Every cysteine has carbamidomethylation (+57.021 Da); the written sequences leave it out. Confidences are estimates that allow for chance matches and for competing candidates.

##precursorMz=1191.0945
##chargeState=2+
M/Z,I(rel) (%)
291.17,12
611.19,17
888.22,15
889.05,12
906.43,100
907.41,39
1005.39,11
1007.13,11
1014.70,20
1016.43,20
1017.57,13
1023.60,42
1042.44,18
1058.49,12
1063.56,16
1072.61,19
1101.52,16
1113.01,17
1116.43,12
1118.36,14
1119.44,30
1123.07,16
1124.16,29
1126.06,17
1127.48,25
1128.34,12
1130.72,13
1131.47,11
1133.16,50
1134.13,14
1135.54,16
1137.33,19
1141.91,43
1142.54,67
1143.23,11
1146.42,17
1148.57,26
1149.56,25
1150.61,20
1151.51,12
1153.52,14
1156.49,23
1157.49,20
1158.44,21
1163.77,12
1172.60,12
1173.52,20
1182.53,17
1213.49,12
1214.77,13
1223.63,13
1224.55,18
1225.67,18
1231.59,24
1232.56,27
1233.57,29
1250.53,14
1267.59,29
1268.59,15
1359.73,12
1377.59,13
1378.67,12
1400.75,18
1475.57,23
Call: none found

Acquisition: The sample comes from Homo sapiens. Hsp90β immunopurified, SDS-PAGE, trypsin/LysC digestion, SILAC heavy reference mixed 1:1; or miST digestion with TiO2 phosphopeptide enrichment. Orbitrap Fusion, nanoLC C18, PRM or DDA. Acquired on Orbitrap Fusion. Fragment m/z values are accurate only to about 0.5.